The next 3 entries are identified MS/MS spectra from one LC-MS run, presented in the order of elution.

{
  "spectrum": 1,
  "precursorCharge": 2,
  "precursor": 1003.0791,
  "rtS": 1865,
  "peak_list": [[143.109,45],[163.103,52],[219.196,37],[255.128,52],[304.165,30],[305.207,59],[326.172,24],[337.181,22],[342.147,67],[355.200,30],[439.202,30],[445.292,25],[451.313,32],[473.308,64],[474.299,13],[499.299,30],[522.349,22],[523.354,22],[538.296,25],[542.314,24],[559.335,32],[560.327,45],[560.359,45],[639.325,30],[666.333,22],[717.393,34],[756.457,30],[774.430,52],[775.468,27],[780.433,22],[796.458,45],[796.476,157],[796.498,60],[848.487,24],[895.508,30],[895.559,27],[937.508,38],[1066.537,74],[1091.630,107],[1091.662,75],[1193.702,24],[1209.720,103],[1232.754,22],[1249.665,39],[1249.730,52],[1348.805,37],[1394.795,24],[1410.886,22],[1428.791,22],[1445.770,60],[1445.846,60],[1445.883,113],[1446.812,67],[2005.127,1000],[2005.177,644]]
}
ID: (itraq8)-PASPVGTPVVPSLPLNR, probability 0.90
Measured neutral mass: 2004.144 Da
Fragment assignments:
mz,ion
473.31,b(2)
499.30,y(4)
542.31,b(3)-H2O
560.33,b(3)
756.46,b(5)
796.48,y(7)
1091.66,y(10)
1209.72,b(10)
1249.73,y(12)
1348.81,y(13)
1445.85,y(14)
2005.18,prec

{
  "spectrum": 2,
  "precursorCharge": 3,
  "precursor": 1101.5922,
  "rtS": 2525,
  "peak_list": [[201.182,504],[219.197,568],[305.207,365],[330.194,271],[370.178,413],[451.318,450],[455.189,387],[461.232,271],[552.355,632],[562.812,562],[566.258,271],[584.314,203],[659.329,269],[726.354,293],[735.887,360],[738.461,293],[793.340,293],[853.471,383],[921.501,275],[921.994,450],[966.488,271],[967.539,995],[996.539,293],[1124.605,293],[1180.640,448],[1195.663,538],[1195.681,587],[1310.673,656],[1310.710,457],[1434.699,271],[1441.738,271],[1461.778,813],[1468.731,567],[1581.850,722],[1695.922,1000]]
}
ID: (itraq8)-RLYQMQAN(deam)GTLLFPAINVNDSVTK(itraq8), probability 0.85 / anything else, probability 0.15
Measured neutral mass: 3301.755 Da
Fragment assignments:
mz,ion
451.32,y(1)
552.36,y(2)
562.81,b(6)++
726.35,b(10)-NH3++
738.46,y(4)
921.50,b(13)++
967.54,y(6)
996.54,b(15)-H2O++
1124.61,b(6)
1180.64,y(8)
1195.66,b(7)
1310.67,b(8)
1468.73,b(10)
1581.85,b(11)

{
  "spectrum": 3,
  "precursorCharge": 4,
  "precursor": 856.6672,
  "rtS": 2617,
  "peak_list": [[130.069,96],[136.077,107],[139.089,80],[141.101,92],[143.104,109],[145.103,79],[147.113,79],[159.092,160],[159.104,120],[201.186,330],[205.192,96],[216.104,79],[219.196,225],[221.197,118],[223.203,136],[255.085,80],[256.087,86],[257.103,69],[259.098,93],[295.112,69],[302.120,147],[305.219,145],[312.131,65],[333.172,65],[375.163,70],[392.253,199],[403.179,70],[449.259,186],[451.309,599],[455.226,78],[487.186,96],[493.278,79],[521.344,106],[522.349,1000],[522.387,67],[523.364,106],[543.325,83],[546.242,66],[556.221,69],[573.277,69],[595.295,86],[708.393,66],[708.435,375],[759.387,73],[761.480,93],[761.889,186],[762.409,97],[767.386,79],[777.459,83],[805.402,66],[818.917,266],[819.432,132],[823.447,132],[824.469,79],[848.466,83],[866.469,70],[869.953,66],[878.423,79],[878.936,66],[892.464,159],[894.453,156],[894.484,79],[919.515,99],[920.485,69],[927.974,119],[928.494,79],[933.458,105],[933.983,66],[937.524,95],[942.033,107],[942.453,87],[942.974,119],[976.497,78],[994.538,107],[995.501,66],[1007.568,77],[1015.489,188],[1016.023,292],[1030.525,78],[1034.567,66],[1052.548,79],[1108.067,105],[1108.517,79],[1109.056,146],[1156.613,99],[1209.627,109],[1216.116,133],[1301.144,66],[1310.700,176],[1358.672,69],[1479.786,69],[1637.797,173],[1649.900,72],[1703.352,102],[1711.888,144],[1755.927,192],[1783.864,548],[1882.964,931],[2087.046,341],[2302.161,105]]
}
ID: (itraq8)-SGPYGQIFRPDNFVFGQSGAGNN(deam)WAK(itraq8), probability 0.90
Measured neutral mass: 3422.640 Da
Fragment assignments:
mz,ion
136.08,immonium Y
159.09,immonium W
375.16,internal-GPYG
449.26,b(2)
451.31,y(1)
522.35,y(2)
708.44,y(3)
761.89,b(11)++
818.92,b(12)++
823.45,y(4)
892.46,b(13)++
894.45,b(6)
920.49,y(5)-NH3
933.46,b(14)-NH3++
942.45,y(15)-H2O++
942.97,y(15)-NH3++
994.54,y(6)
1108.07,b(17)++
1209.63,y(9)
1301.14,b(22)++
1310.70,b(9)
1358.67,b(23)++
1783.86,b(13)
1882.96,b(14)
2087.05,b(16)
2302.16,b(18)

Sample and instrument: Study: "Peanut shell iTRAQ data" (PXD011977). Sample species: Arachis hypogaea. The sample: run type: fraction series; material: shell; extract: high-pH reversed-phase peptide fraction; itraq channels: mixed treatment conditions. The protein sample was treated with trypsin for digestion. Analysis was carried out on TripleTOF 5600.